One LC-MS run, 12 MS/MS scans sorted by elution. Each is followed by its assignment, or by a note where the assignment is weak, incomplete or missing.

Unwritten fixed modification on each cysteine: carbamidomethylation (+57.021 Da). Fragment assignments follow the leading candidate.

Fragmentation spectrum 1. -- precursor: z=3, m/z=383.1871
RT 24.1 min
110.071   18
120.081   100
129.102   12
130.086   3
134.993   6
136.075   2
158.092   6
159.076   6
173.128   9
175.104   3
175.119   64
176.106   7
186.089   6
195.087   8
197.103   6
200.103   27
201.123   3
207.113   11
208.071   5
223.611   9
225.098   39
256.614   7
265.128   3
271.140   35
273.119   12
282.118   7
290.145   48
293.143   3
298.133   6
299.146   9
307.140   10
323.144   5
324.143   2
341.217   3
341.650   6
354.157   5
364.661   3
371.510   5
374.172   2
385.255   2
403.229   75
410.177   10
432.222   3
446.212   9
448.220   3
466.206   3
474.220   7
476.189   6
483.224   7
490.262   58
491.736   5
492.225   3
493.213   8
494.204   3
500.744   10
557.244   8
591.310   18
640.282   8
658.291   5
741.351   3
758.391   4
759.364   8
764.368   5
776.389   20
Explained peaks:
y1 +R: 175.119
y2 +D: 290.145
y3 +L: 403.229
y4 +S: 490.262
y5 +T: 591.310
y7 +GQ: 776.389
y9^2+ +SH: 500.744
b5: 557.244
b6 +T: 658.291
y1-NH3: 158.092
y2-NH3: 273.119
y7-NH3: 759.364
y8-H2O^2+: 448.220
y9-H2O^2+: 491.736
y9-NH3^2+: 492.225
b3-H2O: 354.157
b6-H2O: 640.282
a2: 207.113
internal SL-CO: 173.128
internal GQ: 186.089
internal HG: 195.087
internal SH-CO: 197.103
internal SL: 201.123
internal SH: 225.098
internal SHG: 282.118
internal HGQ: 323.144
internal SHGQ: 410.177
imm. H: 110.071
imm. F: 120.081
Likeliest peptide: FSHGQTSLDR
How sure: 0.99

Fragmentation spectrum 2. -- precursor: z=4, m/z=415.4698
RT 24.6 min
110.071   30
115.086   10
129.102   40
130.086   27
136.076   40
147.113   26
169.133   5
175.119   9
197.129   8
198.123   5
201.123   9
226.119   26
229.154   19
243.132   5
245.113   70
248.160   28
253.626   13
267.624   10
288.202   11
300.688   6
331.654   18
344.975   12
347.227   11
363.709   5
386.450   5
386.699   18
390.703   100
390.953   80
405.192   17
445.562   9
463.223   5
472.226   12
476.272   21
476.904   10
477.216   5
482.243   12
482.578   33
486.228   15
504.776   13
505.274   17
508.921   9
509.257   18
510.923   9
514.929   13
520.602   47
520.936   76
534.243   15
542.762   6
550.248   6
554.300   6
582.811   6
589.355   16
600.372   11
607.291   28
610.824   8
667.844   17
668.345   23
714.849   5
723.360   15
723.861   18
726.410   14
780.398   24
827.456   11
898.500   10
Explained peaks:
y1 +K: 147.113
y2 +T: 248.160
y3 +V: 347.227
y4 +E: 476.272
y5 +L: 589.355
y6 +H: 726.410
y6^2+: 363.709
y7 +T: 827.456
y8 +A: 898.500
y11^2+ +GHQ: 610.824
y12^2+ +N: 667.844
y12^3+: 445.562
y14^2+ +PQ: 780.398
y14^3+: 520.602
y14^4+: 390.703
b2 +VP: 197.129
y1-H2O: 129.102
y1-NH3: 130.086
y9-H2O^2+: 504.776
y9-NH3^2+: 505.274
y13-NH3^2+: 723.360
a2: 169.133
internal PQNGH: 534.243
imm. H: 110.071
y14^4+ iso1: 390.953
y14^3+ iso1: 520.936
y12^2+ iso1: 668.345
y13-NH3^2+ iso1: 723.861
Likeliest peptide: VPQNGHQATHLEVTK
How sure: 0.99

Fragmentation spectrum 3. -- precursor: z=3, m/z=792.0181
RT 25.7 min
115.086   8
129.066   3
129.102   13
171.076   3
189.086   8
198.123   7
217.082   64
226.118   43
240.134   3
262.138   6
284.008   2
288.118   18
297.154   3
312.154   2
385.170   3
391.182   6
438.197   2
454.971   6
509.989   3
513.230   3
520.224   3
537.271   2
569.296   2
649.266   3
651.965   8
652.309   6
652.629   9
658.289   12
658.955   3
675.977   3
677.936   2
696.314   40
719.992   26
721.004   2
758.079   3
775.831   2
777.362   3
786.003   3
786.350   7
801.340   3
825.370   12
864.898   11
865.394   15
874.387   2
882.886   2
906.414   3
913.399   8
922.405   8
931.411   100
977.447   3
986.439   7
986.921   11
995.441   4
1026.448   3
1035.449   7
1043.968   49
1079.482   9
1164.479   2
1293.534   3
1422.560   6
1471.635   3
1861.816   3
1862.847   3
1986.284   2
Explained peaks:
y2 +KD: 262.138
y3 +E: 391.182
y4 +E: 520.224
y5 +E: 649.266
y6 +K: 777.362
y7 +E: 906.414
y8 +E: 1035.449
y9 +E: 1164.479
y10 +E: 1293.534
y11 +E: 1422.560
y12^2+ +K: 775.831
y13^2+ +V: 825.370
y14^2+ +D: 882.886
y15 +P: 1861.816
y15^2+: 931.411
y16^2+ +Q: 995.441
y17^2+ +P: 1043.968
y17^3+: 696.314
y18^2+ +A: 1079.482
y18^3+: 719.992
b2 +TD: 217.082
b3 +A: 288.118
b4 +P: 385.170
b5 +Q: 513.230
y15-H2O^2+: 922.405
y16-H2O^2+: 986.439
y16-NH3^2+: 986.921
a2: 189.086
precursor-NH3^3+: 786.350
internal PQ-CO: 198.123
internal PQ: 226.118
internal APQ: 297.154
internal PDV: 312.154
internal PQPD: 438.197
internal PDVKE: 569.296
Likeliest peptide: TDAPQPDVKEEEEEKEEEKD
How sure: 0.99

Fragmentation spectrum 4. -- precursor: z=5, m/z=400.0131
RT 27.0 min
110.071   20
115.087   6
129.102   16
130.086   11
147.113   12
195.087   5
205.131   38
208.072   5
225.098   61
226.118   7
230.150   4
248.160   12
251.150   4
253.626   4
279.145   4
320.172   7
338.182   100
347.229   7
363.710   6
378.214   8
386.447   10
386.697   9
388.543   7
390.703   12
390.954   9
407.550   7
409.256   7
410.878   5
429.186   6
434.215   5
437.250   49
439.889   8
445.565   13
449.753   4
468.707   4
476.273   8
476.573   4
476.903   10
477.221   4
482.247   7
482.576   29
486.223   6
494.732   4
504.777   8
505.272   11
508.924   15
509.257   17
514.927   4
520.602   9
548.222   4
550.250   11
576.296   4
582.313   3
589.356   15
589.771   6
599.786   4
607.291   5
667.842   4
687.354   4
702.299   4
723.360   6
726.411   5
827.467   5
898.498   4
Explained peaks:
y1 +K: 147.113
y2 +T: 248.160
y3 +V: 347.229
y4 +E: 476.273
y5 +L: 589.356
y6 +H: 726.411
y6^2+: 363.710
y7 +T: 827.467
y8 +A: 898.498
y8^2+: 449.753
y10^2+ +HQ: 582.313
y10^3+: 388.543
y11^3+ +G: 407.550
y12^2+ +N: 667.842
y12^3+: 445.565
y14^3+ +PQ: 520.602
b2 +SH: 225.098
b3 +L: 338.182
b4 +V: 437.250
y1-H2O: 129.102
y1-NH3: 130.086
y2-H2O: 230.150
y9-H2O^2+: 504.777
y9-NH3^2+: 505.272
y13-NH3^2+: 723.360
b3-H2O: 320.172
a4: 409.256
internal GH: 195.087
internal PQ: 226.118
internal HL: 251.150
imm. H: 110.071
Likeliest peptide: SHLVPQNGHQATHLEVTK
How sure: 0.99

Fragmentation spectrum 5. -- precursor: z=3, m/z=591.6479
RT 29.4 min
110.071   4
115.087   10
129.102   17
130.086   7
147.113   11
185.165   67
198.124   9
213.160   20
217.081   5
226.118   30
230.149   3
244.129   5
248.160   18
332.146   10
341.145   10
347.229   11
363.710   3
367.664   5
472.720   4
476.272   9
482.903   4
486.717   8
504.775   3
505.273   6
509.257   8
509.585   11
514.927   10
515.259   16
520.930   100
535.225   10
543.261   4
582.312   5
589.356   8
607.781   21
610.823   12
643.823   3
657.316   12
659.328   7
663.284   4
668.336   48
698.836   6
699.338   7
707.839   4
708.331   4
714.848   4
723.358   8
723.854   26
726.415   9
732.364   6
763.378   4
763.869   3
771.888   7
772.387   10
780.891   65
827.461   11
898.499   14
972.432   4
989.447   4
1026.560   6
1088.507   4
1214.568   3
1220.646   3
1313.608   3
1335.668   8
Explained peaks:
y1 +K: 147.113
y2 +T: 248.160
y3 +V: 347.229
y4 +E: 476.272
y5 +L: 589.356
y6 +H: 726.415
y6^2+: 363.710
y7 +T: 827.461
y8 +A: 898.499
y9 +Q: 1026.560
y10^2+ +H: 582.312
y11 +G: 1220.646
y11^2+: 610.823
y12 +N[+0.9840]: 1335.668
y12^2+: 668.336
y13^2+ +Q: 732.364
y14^2+ +P: 780.891
y14^3+: 520.930
b2 +LV: 213.160
y1-H2O: 129.102
y1-NH3: 130.086
y2-H2O: 230.149
y9-H2O^2+: 504.775
y9-NH3^2+: 505.273
y12-H2O^2+: 659.328
y13-H2O^2+: 723.358
y13-NH3^2+: 723.854
y14-H2O^2+: 771.888
b10-H2O^2+: 515.259
a2: 185.165
internal PQ-CO: 198.124
internal PQ: 226.118
internal PQN[+0.9840]: 341.145
internal PQN[+0.9840]GH: 535.225
internal PQN[+0.9840]GHQ: 663.284
imm. H: 110.071
y14-H2O^2+ iso1: 772.387
Likeliest peptide: LVPQN[+0.9840]GHQATHLEVTK
How sure: 0.99

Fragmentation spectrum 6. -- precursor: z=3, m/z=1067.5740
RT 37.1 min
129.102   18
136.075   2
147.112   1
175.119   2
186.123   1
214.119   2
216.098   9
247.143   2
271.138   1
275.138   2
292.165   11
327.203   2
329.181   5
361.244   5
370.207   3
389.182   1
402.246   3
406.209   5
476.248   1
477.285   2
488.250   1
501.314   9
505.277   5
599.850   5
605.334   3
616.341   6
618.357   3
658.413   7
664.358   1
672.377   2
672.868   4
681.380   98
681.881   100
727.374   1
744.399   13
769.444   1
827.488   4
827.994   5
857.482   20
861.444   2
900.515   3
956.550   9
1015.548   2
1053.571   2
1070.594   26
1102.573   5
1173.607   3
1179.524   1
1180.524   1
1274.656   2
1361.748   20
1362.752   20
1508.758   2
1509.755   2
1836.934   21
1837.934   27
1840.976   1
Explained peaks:
y1 +R: 175.119
y3 +NL: 402.246
y4 +V: 501.314
y5 +D: 616.341
y6 +Q: 744.399
y7 +L: 857.482
y8 +V: 956.550
y9 +N: 1070.594
y10^2+ +K: 599.850
y11 +Y: 1361.748
y11^2+: 681.380
y6-NH3: 727.374
y9-NH3: 1053.571
y11-H2O^2+: 672.377
y11-NH3^2+: 672.868
internal NV-CO: 186.123
internal NV: 214.119
internal YK: 292.165
internal NVL: 327.203
internal YKN: 406.209
internal YKNV: 505.277
imm. Y: 136.075
y11^2+ iso1: 681.881
y11 iso1: 1362.752
Likeliest peptide: PLVDGHN[+0.9840]DLPQVLRQRYKNVLQDVNLR
How sure: 0.30
Other contenders: PLVDGHNDLPQVLRQ[+0.9840]RYKNVLQDVNLR, probability 0.25; PLVDGHNDLPQ[+0.9840]VLRQRYKNVLQDVNLR, probability 0.25; PLVDGHNDLPQVLRQRYKNVLQDVNLR selected as M+1, probability 0.10

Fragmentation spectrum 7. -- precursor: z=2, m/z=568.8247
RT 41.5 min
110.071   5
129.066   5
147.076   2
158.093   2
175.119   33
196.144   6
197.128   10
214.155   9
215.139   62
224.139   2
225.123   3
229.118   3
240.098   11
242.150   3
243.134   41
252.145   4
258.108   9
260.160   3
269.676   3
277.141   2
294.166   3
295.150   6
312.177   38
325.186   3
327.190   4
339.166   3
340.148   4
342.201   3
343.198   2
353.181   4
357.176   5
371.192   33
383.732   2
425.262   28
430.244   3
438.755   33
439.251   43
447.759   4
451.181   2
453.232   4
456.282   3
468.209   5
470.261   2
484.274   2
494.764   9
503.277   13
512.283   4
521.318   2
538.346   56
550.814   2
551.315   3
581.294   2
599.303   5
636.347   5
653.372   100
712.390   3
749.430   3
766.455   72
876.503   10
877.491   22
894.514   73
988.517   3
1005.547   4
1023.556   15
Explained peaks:
y1 +R: 175.119
y2 +H: 312.177
y3 +I: 425.262
y4 +L: 538.346
y4^2+: 269.676
y5 +D: 653.372
y5^2+: 327.190
y6 +I: 766.455
y6^2+: 383.732
y7 +Q: 894.514
y7^2+: 447.759
y8 +E: 1023.556
y8^2+: 512.283
b2 +LE: 243.134
b3 +Q: 371.192
b4 +I: 484.274
b5 +D: 599.303
b6 +L: 712.390
y1-NH3: 158.093
y2-H2O: 294.166
y2-NH3: 295.150
y4-NH3: 521.318
y5-NH3: 636.347
y6-NH3: 749.430
y7-H2O: 876.503
y7-NH3: 877.491
y7-H2O^2+: 438.755
y7-NH3^2+: 439.251
y8-H2O: 1005.547
y8-H2O^2+: 503.277
b2-H2O: 225.123
b3-H2O: 353.181
b5-H2O: 581.294
a2: 215.139
a3: 343.198
a4: 456.282
internal QI-CO: 214.155
internal ID: 229.118
internal EQ-H2O: 240.098
internal QI: 242.150
internal EQ: 258.108
internal IDL: 342.201
internal QID: 357.176
internal QIDL: 470.261
imm. H: 110.071
Likeliest peptide: LEQIDLIHR
How sure: 0.99

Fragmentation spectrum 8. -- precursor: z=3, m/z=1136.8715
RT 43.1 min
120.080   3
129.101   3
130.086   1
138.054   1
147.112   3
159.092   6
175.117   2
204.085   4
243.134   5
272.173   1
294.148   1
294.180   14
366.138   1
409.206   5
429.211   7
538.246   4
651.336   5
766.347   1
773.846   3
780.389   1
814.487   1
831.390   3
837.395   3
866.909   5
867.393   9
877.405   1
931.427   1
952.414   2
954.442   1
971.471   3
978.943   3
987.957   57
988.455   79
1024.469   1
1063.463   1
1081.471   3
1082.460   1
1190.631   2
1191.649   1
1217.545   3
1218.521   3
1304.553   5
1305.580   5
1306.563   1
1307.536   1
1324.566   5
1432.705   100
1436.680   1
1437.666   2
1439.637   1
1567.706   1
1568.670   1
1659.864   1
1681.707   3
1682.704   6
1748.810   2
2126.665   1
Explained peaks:
y1 +K: 147.112
y2 +F: 294.180
y3 +D: 409.206
y4 +E: 538.246
y5 +I: 651.336
y6 +D: 766.347
y7 +A: 837.395
y8 +D: 952.414
y10 +HQ: 1217.545
y11 +S: 1304.553
y13^2+ +LE: 773.846
y14^2+ +W: 866.909
y15^2+ +E: 931.427
y16^2+ +I: 987.957
b11: 1306.563
y1-H2O: 129.101
y1-NH3: 130.086
y9-NH3: 1063.463
y16-H2O^2+: 978.943
internal IEW: 429.211
imm. F: 120.080
imm. W: 159.092
y16^2+ iso1: 988.455
Likeliest peptide: DKETM[+15.9949]EKAVEEKIEWLESHQDADIEDFK
How sure: 0.90

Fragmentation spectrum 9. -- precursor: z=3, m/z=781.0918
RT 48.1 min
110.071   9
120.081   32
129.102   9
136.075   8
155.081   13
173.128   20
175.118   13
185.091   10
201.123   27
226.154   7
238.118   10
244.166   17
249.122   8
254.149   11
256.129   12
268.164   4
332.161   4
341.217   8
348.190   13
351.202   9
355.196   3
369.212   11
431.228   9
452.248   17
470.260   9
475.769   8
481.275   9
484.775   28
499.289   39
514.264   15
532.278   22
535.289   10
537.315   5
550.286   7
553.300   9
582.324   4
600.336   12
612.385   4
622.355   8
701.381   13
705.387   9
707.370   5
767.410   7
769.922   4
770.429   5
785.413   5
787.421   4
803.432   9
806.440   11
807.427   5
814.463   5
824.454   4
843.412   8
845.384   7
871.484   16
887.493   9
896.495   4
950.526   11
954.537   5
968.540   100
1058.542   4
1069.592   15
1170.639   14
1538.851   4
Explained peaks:
y2 +PK: 244.166
y5 +PGT: 499.289
y6 +T: 600.336
y7 +T: 701.381
y7^2+: 351.202
y8 +L: 814.463
y9 +G: 871.484
y10 +P: 968.540
y10^2+: 484.775
y11 +T: 1069.592
y11^2+: 535.289
y12 +T: 1170.639
y16: 1538.851
y16^2+: 769.922
y19^2+ +PGV: 896.495
b2 +SL: 201.123
b3 +F: 348.190
b5 +TT: 550.286
b8 +PGV: 803.432
b11 +PSA: 1058.542
y1-H2O: 129.102
y2-H2O: 226.154
y5-H2O: 481.275
y6-H2O: 582.324
y10-H2O: 950.526
y10-H2O^2+: 475.769
y19-H2O^2+: 887.493
b4-H2O: 431.228
b5-H2O: 532.278
b8-H2O: 785.413
a2: 173.128
internal PG: 155.081
internal PS: 185.091
internal TPG-H2O: 238.118
internal FT: 249.122
internal PGV: 254.149
internal TPG: 256.129
internal PGL: 268.164
internal TPGV: 355.196
internal PSAL: 369.212
internal PSALT: 470.260
imm. F: 120.081
y16^2+ iso1: 770.429
Likeliest peptide: SLFTTPGVPSALTTPGLTTPGTPK
How sure: 0.99

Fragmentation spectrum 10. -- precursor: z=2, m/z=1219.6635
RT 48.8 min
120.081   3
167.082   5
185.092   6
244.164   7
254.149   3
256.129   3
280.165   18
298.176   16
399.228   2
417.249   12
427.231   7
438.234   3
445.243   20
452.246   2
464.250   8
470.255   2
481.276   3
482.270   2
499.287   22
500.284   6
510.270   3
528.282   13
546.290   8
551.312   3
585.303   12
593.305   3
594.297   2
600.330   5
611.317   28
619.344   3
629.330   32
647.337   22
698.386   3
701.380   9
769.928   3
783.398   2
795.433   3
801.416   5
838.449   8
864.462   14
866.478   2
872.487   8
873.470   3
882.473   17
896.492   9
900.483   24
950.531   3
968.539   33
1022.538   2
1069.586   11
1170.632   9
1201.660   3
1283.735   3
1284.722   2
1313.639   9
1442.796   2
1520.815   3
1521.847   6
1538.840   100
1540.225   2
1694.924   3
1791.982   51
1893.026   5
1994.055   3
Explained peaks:
y2 +PK: 244.164
y5 +PGT: 499.287
y6 +T: 600.330
y7 +T: 701.380
y10 +PGL: 968.539
y11 +T: 1069.586
y12 +T: 1170.632
y16: 1538.840
y16^2+: 769.928
y18 +GV: 1694.924
y19 +P: 1791.982
y19^2+: 896.492
y20 +T: 1893.026
y21 +T: 1994.055
b2 +PS: 185.092
b3 +L: 298.176
b4 +F: 445.243
b5 +T: 546.290
b6 +T: 647.337
b8 +PG: 801.416
b9 +V: 900.483
y5-H2O: 481.276
y10-H2O: 950.531
y16-H2O: 1520.815
b2-H2O: 167.082
b3-H2O: 280.165
b4-H2O: 427.231
b5-H2O: 528.282
b6-H2O: 629.330
b8-H2O: 783.398
b9-H2O: 882.473
a4: 417.249
a6: 619.344
a9: 872.487
internal PGV: 254.149
internal TPG: 256.129
internal PGVPS: 438.234
imm. F: 120.081
Likeliest peptide: PSLFTTPGVPSALTTPGLTTPGTPK
How sure: 0.99

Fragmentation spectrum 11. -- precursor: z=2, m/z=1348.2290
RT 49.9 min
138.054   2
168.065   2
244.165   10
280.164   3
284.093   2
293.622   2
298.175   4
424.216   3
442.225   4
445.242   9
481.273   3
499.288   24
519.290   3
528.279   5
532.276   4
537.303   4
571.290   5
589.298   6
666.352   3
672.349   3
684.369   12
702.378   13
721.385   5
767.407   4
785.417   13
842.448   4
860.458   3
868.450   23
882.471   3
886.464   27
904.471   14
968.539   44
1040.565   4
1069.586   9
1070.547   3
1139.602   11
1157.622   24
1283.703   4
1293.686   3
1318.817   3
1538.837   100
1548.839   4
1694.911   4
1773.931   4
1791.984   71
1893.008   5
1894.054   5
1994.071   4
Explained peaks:
y2 +PK: 244.165
y5 +PGT: 499.288
y10: 968.539
y11 +T: 1069.586
y13 +LT: 1283.703
y15^2+ +SA: 721.385
y16 +P: 1538.837
y18 +GV: 1694.911
y19 +P: 1791.984
y20 +T: 1893.008
y21 +T: 1994.071
b5: 442.225
b7 +LF: 702.378
b9 +TT: 904.471
b12 +PGV: 1157.622
y5-H2O: 481.273
b5-H2O: 424.216
b6-H2O: 537.303
b7-H2O: 684.369
b8-H2O: 785.417
b9-H2O: 886.464
b12-H2O: 1139.602
internal PSL-H2O: 280.164
internal PSL: 298.175
internal PSLF: 445.242
Likeliest peptide: LGSPSLFTTPGVPSALTTPGLTTPGTPK
How sure: 0.90

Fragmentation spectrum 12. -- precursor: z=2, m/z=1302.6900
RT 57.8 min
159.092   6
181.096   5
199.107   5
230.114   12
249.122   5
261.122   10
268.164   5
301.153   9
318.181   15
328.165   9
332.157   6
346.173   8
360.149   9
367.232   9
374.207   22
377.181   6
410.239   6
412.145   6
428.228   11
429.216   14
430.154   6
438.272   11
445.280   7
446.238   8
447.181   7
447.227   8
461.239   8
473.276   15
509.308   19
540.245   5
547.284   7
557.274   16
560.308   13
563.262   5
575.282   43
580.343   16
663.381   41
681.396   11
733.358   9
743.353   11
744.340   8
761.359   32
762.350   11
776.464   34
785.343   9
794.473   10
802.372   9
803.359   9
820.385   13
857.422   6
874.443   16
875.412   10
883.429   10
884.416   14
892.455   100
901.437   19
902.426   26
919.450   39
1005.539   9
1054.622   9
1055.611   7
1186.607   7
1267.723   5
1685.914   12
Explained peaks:
y2 +WL: 318.181
y3 +Q: 446.238
y4 +T: 547.284
y7 +PTF: 892.455
y8 +I: 1005.539
y16: 1685.914
b4: 360.149
b5 +S: 447.181
b8 +PYL: 820.385
b9 +V: 919.450
b12 +PGL: 1186.607
y3-H2O: 428.228
y3-NH3: 429.216
y7-H2O: 874.443
b5-NH3: 430.154
b8-H2O: 802.372
b8-NH3: 803.359
b9-H2O: 901.437
b9-NH3: 902.426
a3: 261.122
a4: 332.157
internal PGL: 268.164
internal PTF-H2O: 328.165
internal PTF: 346.173
internal LVPG: 367.232
internal PYL: 374.207
internal FTQ: 377.181
internal PGLVA: 438.272
internal SPYL: 461.239
internal PYLV: 473.276
internal PGLVAA: 509.308
internal FTQW: 563.262
internal PTFTQ: 575.282
internal PTFTQW: 761.359
imm. W: 159.092
Likeliest peptide: SSNASPYLVPGLVAAATIPTFTQWL
How sure: 0.90

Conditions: Taxon: Homo sapiens. MS/MS fragmentation: HCD.